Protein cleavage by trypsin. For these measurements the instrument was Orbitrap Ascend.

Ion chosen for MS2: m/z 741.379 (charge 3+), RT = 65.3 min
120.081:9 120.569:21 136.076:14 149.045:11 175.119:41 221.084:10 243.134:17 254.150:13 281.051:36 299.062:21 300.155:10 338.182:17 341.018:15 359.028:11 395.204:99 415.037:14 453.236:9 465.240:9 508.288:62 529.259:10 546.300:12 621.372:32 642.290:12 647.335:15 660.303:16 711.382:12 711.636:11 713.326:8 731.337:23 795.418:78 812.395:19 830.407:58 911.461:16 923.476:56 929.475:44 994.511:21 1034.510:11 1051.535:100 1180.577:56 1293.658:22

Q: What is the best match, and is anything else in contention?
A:
1) ASIQEMAVVLEGAQC[+71.0371]IIGYR (confidence 0.90)

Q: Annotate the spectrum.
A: 1051.535 = y9; 395.204 = y3; 795.418 = y6; 508.288 = y4; 830.407 = b8; 1180.577 = y10; 923.476 = y7; 929.475 = b9; 175.119 = y1; 621.372 = y5; 731.337 = b7; 1293.658 = y11; 994.511 = y8; 812.395 = b8-H2O; 243.134 = LE internal; 338.182 = y2; 660.303 = b6; 911.461 = b9-H2O; 647.335 = y11^2; 136.076 = immonium Y; 254.150 = b3-H2O; 642.290 = b6-H2O; 1034.510 = y9-NH3; 529.259 = b5; 300.155 = LEG internal; 713.326 = b7-H2O

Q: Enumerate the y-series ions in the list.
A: y1, y2, y3, y4, y5, y6, y7, y8, y9, y10 and y11.

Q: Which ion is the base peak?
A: The ion y9 accounts for m/z 1051.535: the last 9 residues (GAQCIIGYR), charge 1+.

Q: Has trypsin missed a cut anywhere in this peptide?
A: No, none.

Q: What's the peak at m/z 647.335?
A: Identity of m/z 647.335: y11^2 - the last 11 residues (LEGAQCIIGYR), charge 2+.